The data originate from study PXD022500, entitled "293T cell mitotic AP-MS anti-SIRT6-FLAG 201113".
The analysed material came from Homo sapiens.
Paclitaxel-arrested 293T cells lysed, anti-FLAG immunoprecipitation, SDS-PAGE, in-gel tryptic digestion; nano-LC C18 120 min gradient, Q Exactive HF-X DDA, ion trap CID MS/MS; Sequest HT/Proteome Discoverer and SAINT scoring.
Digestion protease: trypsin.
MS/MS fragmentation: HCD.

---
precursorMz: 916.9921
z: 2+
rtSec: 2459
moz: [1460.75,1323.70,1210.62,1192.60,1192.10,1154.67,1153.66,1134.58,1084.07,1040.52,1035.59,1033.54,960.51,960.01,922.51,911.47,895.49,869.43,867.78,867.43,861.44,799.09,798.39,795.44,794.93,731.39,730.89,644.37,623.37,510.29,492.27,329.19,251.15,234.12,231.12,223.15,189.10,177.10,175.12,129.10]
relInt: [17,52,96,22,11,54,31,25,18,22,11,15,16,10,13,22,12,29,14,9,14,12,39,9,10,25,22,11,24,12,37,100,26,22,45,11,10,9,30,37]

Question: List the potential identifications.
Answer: LMKHLGLEIPAWDGPR
Certainty: 90%

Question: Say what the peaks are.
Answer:
ion	m/z
y1 +R	175.12
y3 +GP	329.19
y7	798.39
y8 +I	911.47
y9 +E	1040.52
y11 +GL	1210.62
y12 +L	1323.70
y13 +H	1460.75
y13(2+)	730.89
y14(2+) +K	794.93
b4	510.29
b5 +L	623.37
b8 +GLE	922.51
b9 +I	1035.59
y11-18	1192.60
b4-18	492.27
int. HL-28	223.15
int. HL	251.15
y13(2+) isotope	731.39

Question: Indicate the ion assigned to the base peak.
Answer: m/z 329.19 corresponds to y3, i.e. the last 3 residues (GPR), charge 1+.

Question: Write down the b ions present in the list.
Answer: b4, b5, b8 and b9.